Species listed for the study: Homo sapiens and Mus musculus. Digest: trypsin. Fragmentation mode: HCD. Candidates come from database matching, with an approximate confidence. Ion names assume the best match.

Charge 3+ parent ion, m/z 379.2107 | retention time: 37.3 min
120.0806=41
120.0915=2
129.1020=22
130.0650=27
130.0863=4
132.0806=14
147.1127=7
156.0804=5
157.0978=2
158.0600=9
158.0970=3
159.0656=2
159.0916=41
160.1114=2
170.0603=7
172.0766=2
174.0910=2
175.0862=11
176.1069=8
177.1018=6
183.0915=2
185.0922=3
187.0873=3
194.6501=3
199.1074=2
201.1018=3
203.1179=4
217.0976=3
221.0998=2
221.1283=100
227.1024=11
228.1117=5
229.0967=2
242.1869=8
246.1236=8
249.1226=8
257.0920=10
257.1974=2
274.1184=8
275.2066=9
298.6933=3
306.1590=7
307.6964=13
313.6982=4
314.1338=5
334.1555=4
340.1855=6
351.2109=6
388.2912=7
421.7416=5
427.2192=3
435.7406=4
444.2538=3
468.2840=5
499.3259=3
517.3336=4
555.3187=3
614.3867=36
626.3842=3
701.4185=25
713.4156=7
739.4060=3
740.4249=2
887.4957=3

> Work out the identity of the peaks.
120.0806 (F immonium), 129.1020 (y1-H2O), 130.0863 (y1-NH3), 147.1127 (y1), 157.0978 (int(SP-CO)), 159.0916 (W immonium), 185.0922 (int(SP)), 194.6501 (y3++), 199.1074 (int(PE-CO)), 221.1283 (a2), 227.1024 (int(PE)), 242.1869 (int(LK)), 246.1236 (int(WS-CO)), 249.1226 (b2), 257.1974 (y2-H2O), 274.1184 (int(WS)), 275.2066 (y2), 298.6933 (y5-H2O++), 306.1590 (int(FW-CO)), 307.6964 (y5++), 314.1338 (int(SPE)), 334.1555 (int(FW)), 340.1855 (int(PEL)), 351.2109 (y6++), 388.2912 (y3), 427.2192 (int(SPEL)), 435.7406 (y7-NH3++), 444.2538 (y7++), 468.2840 (int(PELK)), 499.3259 (y4-H2O), 517.3336 (y4), 614.3867 (y5), 701.4185 (y6), 887.4957 (y7)

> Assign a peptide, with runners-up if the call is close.
TFWSPELKK (0.99)

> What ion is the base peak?
m/z 221.1283 is due to a2, that is, the first 2 residues (TF), charge 1+, minus CO.